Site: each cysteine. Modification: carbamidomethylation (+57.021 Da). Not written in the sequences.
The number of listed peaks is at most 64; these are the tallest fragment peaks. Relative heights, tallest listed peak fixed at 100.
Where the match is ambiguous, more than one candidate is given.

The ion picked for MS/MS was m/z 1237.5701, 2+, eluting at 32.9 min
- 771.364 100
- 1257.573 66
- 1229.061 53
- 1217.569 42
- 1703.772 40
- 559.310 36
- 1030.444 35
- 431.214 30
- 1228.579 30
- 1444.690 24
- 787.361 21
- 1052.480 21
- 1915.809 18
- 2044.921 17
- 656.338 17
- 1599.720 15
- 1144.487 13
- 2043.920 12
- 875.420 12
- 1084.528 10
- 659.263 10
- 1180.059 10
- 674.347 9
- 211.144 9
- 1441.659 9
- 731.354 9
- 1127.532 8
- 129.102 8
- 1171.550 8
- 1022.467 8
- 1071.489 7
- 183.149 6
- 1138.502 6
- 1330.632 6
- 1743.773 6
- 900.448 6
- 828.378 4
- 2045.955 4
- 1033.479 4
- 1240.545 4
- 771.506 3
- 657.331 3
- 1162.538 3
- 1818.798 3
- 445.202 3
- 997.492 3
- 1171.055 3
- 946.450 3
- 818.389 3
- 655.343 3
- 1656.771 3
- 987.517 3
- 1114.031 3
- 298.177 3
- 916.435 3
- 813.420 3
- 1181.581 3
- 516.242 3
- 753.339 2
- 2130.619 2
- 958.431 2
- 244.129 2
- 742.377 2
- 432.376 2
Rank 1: VVGDREN[Deamidated]GSDNLPSSAGSGDKPLSD
Estimated confidence: 0.99
Could also be: none
Mods: deamidation on N7
Elemental formula: C99H160N30O44
Precursor mass error: +2.1 ppm
Protein's organism: Homo sapiens
Measured neutral mass: 2473.126 Da
Order not shown by the fragments: G3-D4, R5-E6, S9-D10, P13-S14, G19-D20, P22-L23
Assigned peaks:
- 183.149: internal LP-CO
- 211.144: internal LP
- 244.129: internal DK
- 298.177: internal LPS
- 431.214: y4
- 559.310: y5
- 656.338: b6
- 731.354: y7
- 771.364: b7
- 818.389: y8
- 828.378: b8
- 875.420: y9
- 946.450: y10
- 958.431: b20²⁺
- 1022.467: b21²⁺
- 1030.444: b10
- 1033.479: y11
- 1052.480: y21²⁺
- 1127.532: b23²⁺
- 1138.502: y23²⁺
- 1144.487: b11
- 1162.538: b24-NH3²⁺
- 1171.055: b24²⁺
- 1171.550: b24²⁺ M+1
- 1217.569: y13
- 1228.579: precursor-H2O²⁺
- 1229.061: precursor-NH3²⁺
- 1240.545: b12-NH3
- 1257.573: b12
- 1330.632: y14
- 1441.659: b14
- 1444.690: y15
- 1599.720: b16
- 1656.771: b17
- 1703.772: y18
- 1743.773: b18
- 1818.798: y19
- 1915.809: b20
- 2043.920: b21
- 2044.921: b21 M+1

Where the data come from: Derived from Homo sapiens. Fragmentation used: HCD.